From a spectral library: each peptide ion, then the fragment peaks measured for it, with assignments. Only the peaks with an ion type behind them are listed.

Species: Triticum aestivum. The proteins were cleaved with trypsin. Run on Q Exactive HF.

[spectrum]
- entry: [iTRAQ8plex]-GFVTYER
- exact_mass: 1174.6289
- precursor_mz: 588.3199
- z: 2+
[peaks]
112.087 17% "immonium R-NH3"; 136.075 48% "immonium Y"; 158.092 14% "y1-NH3"; 175.118 100% "y1"; 287.134 14% "y2-NH3"; 304.163 8% "y2"
305.208 15% "cleaved tag"; 362.230 29% "b1"; 450.197 13% "y3-NH3"; 467.223 8% "y3"; 481.304 13% "a2"; 509.299 31% "b2"
568.271 17% "y4"; 608.367 20% "b3"; 667.338 13% "y5"; 691.401 20% "b4-H2O"; 709.415 18% "b4"; 814.405 10% "y6"
Posterior probability: 0.99

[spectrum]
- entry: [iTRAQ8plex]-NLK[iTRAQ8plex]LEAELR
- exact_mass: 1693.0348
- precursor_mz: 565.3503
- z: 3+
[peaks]
112.087 13% "immonium R-NH3"; 158.092 22% "y1-NH3"; 175.119 94% "y1"; 271.176 11% "y2-NH3"; 288.203 100% "y2"; 305.210 44% "cleaved tag"
419.252 52% "b1"; 482.818 22% "b3²⁺"; 488.282 30% "y4"; 532.333 21% "b2"; 539.360 11% "b4²⁺"; 603.883 26% "b5²⁺"
617.325 20% "y5"; 638.398 13% "y8²⁺"; 695.419 77% "b7-NH3²⁺"; 703.923 35% "b7²⁺"; 730.409 39% "y6"; 1389.827 15% "b7-NH3"
Posterior probability: 0.99

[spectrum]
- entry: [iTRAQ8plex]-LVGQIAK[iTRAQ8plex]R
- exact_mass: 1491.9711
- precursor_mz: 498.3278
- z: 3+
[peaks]
112.087 14% "immonium R-NH3"; 158.092 18% "y1-NH3"; 175.118 100% "y1"; 305.208 30% "cleaved tag"; 390.298 12% "a1"; 418.292 90% "b1"
488.811 26% "y6²⁺"; 517.361 32% "b2"; 538.345 37% "y7²⁺"; 574.383 17% "b3"; 661.423 14% "y3-NH3"; 678.451 15% "y3"
702.441 36% "b4"; 791.536 11% "y4"; 976.613 36% "y6"; 1075.680 24% "y7"
Posterior probability: 0.99

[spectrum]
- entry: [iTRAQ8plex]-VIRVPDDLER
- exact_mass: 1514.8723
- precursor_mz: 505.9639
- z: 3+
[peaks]
112.087 22% "immonium R-NH3"; 158.092 20% "y1-NH3"; 175.118 100% "y1"; 328.112 17% "int(PDD)"; 337.235 21% "b3²⁺"; 404.277 58% "b1"
417.245 49% "y3"; 492.811 21% "b6²⁺"; 532.272 34% "y4"; 550.321 63% "b7²⁺"; 647.298 11% "y5"; 656.432 20% "b3-NH3"
671.384 16% "b9²⁺"; 744.350 46% "y6"; 843.414 12% "y7"
Posterior probability: 0.99